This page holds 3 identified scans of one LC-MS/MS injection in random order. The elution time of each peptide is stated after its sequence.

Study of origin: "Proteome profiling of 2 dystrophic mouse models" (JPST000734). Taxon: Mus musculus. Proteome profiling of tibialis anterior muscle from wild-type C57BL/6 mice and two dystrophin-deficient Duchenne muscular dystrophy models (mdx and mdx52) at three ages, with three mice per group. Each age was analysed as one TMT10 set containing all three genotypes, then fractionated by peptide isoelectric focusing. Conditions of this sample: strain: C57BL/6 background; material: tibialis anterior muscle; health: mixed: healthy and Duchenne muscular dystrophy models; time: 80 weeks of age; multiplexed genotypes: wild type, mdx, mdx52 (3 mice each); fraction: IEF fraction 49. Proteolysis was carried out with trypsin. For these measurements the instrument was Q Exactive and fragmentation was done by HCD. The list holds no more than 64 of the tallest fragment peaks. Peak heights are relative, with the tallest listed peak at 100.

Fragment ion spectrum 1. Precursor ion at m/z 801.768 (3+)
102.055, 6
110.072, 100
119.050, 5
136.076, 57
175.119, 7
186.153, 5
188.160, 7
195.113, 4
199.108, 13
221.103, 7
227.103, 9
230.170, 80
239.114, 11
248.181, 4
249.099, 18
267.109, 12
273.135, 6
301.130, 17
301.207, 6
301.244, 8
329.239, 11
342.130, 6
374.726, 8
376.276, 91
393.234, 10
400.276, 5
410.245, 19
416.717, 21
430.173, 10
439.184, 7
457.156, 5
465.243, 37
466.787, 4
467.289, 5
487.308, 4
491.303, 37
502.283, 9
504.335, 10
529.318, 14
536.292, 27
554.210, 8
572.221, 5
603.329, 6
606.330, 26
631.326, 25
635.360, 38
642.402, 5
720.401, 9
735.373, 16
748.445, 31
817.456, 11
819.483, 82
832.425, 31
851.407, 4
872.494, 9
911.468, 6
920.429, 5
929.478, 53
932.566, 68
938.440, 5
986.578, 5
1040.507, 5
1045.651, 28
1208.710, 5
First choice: [TMT6plex]-YE[Methyl]VLALLYHEPPEDDK[TMT6plex] [very likely]
Assigned peaks: 110.07 -> H immonium | 376.28 -> y1 | 819.48 -> b5 | 230.17 -> cleaved tag | 932.57 -> b6 | 136.08 -> Y immonium | 929.48 -> y6 | 635.36 -> b3 | 491.30 -> y2 | 465.24 -> y6++ | 748.45 -> b4 | 832.43 -> y5 | 1045.65 -> b7 | 536.29 -> b2 | 606.33 -> y3 | 416.72 -> y5++ | 249.10 -> internal HE-H2O | 301.13 -> internal YH | 735.37 -> y4 | 199.11 -> internal EP-CO | 267.11 -> internal HE | 239.11 -> internal HE-CO | 393.23 -> b1 | 430.17 -> internal YHE | 227.10 -> internal EP | 554.21 -> internal PPEDD | 439.18 -> internal PPED | 102.06 -> E immonium | 911.47 -> y6-H2O | 273.14 -> internal YH-CO | 342.13 -> internal PED | 1208.71 -> b8 | 457.16 -> internal PEDD | 1040.51 -> y7-H2O | 195.11 -> internal PP
Elution time: 55.0 minutes

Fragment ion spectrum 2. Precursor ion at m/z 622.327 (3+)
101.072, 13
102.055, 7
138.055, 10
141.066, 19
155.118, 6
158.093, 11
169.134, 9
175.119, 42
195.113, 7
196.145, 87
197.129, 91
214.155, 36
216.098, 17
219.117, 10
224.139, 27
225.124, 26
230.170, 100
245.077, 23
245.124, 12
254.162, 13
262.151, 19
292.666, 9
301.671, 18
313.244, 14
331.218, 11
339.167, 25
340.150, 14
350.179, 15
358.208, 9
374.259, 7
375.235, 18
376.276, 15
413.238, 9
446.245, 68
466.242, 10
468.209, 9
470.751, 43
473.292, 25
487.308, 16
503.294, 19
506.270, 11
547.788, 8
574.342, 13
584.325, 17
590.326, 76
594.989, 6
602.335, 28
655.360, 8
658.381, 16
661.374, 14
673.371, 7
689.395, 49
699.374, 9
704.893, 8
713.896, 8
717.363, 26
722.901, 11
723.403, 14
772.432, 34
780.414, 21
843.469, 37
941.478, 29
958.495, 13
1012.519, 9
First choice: QLDEK[TMT6plex]DAM[Oxidation]VSQLSR [near certain]
Assigned peaks: 230.17 -> cleaved tag | 590.33 -> y5 | 689.40 -> y6 | 470.75 -> b6-H2O++ | 175.12 -> y1 | 843.47 -> y8-CH4SO | 214.16 -> a2 | 772.43 -> y7-CH4SO | 941.48 -> b6-NH3 | 602.34 -> internal DEK[TMT6plex] | 224.14 -> b2-H2O | 717.36 -> internal DEK[TMT6plex]D | 225.12 -> b2-NH3 | 339.17 -> b3-H2O | 262.15 -> y2 | 503.29 -> y4 | 375.24 -> y3 | 584.33 -> internal DEK[TMT6plex]-H2O | 340.15 -> b3-NH3 | 101.07 -> a1 | 958.50 -> y9-CH4SO | 245.12 -> y2-NH3 | 158.09 -> y1-NH3 | 506.27 -> b7-H2O++ | 468.21 -> b4-H2O | 413.24 -> b5-H2O++ | 358.21 -> y3-NH3 | 1012.52 -> b7-NH3 | 102.06 -> E immonium | 673.37 -> internal EK[TMT6plex]DA
Elution time: 26.8 minutes

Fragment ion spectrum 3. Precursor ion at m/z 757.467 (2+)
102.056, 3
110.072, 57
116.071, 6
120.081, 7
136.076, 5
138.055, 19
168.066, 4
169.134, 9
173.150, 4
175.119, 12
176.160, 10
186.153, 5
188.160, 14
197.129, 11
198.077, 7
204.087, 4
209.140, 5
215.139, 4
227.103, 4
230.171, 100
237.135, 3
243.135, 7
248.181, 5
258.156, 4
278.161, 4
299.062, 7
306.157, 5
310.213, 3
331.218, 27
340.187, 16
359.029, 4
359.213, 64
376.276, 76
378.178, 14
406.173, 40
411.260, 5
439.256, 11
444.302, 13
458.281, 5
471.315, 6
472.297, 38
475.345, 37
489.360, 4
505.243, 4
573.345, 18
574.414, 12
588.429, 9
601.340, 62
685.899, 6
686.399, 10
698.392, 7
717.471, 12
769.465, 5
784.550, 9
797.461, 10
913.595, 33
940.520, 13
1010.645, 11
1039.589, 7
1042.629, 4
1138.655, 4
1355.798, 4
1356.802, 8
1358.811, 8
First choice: [TMT6plex]-ELEPVE[Methyl]VVK[TMT6plex] [very likely]
Assigned peaks: 230.17 -> cleaved tag | 376.28 -> y1 | 359.21 -> b1 | 601.34 -> b3 | 472.30 -> b2 | 475.35 -> y2 | 913.60 -> y6 | 331.22 -> a1 | 573.35 -> a3 | 340.19 -> internal LEP | 940.52 -> b6 | 444.30 -> a2 | 574.41 -> y3 | 717.47 -> y4 | 197.13 -> internal PV | 439.26 -> internal LEPV | 797.46 -> b5 | 169.13 -> internal PV-CO | 698.39 -> b4 | 1039.59 -> b7 | 243.14 -> internal LE | 769.47 -> a5 | 227.10 -> internal EP | 215.14 -> internal LE-CO | 1138.66 -> b8 | 1042.63 -> y7 | 102.06 -> E immonium
Elution time: 47.1 minutes